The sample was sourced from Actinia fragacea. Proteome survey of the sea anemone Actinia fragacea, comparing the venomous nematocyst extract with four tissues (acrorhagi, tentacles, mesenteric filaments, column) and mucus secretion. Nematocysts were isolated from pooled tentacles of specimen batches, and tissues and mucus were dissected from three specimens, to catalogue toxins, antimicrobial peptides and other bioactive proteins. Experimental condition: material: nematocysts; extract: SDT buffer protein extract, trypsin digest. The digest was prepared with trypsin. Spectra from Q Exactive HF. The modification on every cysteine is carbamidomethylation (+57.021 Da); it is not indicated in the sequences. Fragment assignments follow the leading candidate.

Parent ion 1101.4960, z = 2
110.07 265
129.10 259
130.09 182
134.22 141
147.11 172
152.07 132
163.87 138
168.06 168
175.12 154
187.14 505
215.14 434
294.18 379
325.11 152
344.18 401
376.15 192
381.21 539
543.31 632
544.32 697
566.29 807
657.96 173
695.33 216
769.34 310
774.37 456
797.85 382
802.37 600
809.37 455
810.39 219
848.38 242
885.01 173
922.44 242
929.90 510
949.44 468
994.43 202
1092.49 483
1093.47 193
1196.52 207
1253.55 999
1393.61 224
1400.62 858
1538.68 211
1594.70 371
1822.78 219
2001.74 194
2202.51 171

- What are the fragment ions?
  147.11: y1 +K, 294.18: y2 +F, 381.21: y3 +S, 566.29: y5 +GQ, 695.33: y6 +E, 809.37: y7 +N, 922.44: y8 +I, 1196.52: y11 +GGC, 1253.55: y12 +G, 1400.62: y13 +F, 769.34: y14++ +H, 1594.70: y15 +G, 797.85: y15++, 848.38: y16++ +T, 929.90: y17++ +Y, 994.43: y18++ +E, 215.14: b2 +TL, 344.18: b3 +E, 802.37: b7, 949.44: b8 +F, 1393.61: b13, 129.10: y1-H2O, 130.09: y1-NH3, 187.14: a2, 774.37: a7, 1092.49: parent-H2O++, 110.07: Imm-H

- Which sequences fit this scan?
  TLEYTGHFGGGCINEGQSFK
ID confidence: 99%

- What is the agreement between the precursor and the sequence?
  The calculated m/z equals 1101.4997; accordingly, the error equals -3.3 ppm.

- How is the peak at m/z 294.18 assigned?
  The peak at m/z 294.18 comes from y2, that is, the last 2 residues (FK), charge 1+.